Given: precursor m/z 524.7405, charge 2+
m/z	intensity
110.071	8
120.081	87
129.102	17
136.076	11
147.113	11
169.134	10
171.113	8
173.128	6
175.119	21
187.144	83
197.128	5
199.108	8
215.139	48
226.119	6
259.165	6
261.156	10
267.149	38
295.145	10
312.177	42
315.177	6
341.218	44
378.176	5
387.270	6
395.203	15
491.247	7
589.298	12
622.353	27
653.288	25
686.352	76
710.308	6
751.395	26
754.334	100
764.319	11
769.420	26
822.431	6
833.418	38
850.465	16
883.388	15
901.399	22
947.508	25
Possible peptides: {"FFTEEYGR": 0.99}
Modifications: none; Elemental formula: C49H65N11O15; Theoretical neutral mass: 1047.4662 Da; Share of listed intensity explained: 37%; Backbone bonds with an ion: 5 of 7; Protein: Annexin (g.32834, A0A1B6FG98)
Marked peaks:
110.071	8	?
120.081	87	Imm-F
129.102	17	?
136.076	11	Imm-Y
147.113	11	?
169.134	10	?
171.113	8	?
173.128	6	?
175.119	21	y(1)
187.144	83	?
197.128	5	?
199.108	8	?
215.139	48	?
226.119	6	?
259.165	6	?
261.156	10	?
267.149	38	a(2)
295.145	10	b(2)
312.177	42	?
315.177	6	?
341.218	44	?
378.176	5	b(3)-H2O
387.270	6	?
395.203	15	y(3)
491.247	7	?
589.298	12	?
622.353	27	?
653.288	25	y(5)
686.352	76	?
710.308	6	?
751.395	26	?
754.334	100	y(6)
764.319	11	?
769.420	26	?
822.431	6	?
833.418	38	?
850.465	16	?
883.388	15	y(7)-H2O
901.399	22	y(7)
947.508	25	?

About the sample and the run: Sample conditions: organism: Cuerna striata; material: spermatostyles (pooled from several males); extract: SDS-PAGE gel slice, in-gel tryptic digest; fraction: gel slice 2. Digestion protease: trypsin. The instrument was Orbitrap Fusion Lumos.